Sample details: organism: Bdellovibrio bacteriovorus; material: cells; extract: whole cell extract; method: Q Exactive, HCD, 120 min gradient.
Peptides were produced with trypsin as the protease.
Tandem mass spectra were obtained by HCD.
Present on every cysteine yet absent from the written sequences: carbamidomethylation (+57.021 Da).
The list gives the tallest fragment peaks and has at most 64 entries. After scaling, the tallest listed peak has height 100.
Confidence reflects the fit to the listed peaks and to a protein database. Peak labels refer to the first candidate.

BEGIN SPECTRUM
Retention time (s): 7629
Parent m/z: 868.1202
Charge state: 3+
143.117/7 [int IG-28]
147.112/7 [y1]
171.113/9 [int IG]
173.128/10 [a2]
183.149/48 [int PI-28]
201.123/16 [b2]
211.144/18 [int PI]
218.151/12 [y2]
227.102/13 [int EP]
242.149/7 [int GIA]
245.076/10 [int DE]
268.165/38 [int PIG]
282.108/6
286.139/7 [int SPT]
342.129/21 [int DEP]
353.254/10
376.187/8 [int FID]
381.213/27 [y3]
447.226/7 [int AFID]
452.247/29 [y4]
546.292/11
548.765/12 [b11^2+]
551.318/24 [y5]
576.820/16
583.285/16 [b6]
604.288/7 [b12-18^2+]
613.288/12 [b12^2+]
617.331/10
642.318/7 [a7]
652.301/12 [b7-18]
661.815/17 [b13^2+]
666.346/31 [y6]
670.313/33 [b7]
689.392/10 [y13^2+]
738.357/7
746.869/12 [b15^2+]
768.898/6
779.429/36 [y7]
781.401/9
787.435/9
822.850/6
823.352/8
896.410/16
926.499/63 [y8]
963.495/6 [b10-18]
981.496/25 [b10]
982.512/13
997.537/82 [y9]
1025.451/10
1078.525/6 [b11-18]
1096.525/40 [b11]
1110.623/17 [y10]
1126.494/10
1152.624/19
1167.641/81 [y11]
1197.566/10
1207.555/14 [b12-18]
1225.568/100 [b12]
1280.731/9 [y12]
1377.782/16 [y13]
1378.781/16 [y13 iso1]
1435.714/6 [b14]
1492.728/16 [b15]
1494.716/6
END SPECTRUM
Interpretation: VTSGTHSPTLDEPIGIAFIDVAYAK, 99%
PTMs: none
Molecular formula: C118H184N28O38
Monoisotopic mass: 2601.3326 Da
Mass error: +2.4 ppm
Share of listed intensity explained: 85%
Bonds covered: 18 of 24
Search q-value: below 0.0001
Protein match: Aminomethyltransferase (gcvT, Q6MQ03)
Organism: Bdellovibrio bacteriovorus
Measured neutral mass: 2601.339 Da
Residues the ladder does not order: V1-T2, S3-H6, P8-L10